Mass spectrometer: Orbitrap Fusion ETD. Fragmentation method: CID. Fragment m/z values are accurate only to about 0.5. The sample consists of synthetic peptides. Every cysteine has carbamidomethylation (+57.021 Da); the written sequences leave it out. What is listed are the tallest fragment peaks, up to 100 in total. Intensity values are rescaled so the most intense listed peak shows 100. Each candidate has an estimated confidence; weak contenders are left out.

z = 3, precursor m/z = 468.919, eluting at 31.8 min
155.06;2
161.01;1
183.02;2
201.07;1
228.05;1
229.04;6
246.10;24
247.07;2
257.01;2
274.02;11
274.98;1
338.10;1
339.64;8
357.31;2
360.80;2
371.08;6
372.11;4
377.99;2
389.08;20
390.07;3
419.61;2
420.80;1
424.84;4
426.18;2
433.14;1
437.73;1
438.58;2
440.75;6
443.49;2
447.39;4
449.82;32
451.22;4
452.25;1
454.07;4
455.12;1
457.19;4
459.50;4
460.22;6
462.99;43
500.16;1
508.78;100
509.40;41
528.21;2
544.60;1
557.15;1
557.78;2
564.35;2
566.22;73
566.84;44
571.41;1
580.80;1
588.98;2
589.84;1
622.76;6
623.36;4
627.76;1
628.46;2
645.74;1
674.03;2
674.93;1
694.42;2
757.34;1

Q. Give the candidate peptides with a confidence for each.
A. CLDPAQRILYR (high, 99%)

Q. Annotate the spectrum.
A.
246.10 → a2
274.02 → b2
371.08 → b3-18
389.08 → b3
390.07 → b3 13C
424.84 → y6^2+
451.22 → y3
452.25 → y3 13C
460.22 → y7^2+
462.99 → precursor-18^3+
508.78 → y8^2+
564.35 → y4
566.22 → y9^2+
622.76 → y10^2+

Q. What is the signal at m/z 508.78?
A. That's y8^2+ at m/z 508.78, in other words the last 8 residues (PAQRILYR), charge 2+.

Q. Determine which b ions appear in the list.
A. b2 and b3.

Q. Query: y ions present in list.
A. y3, y4, y6, y7, y8, y9 and y10.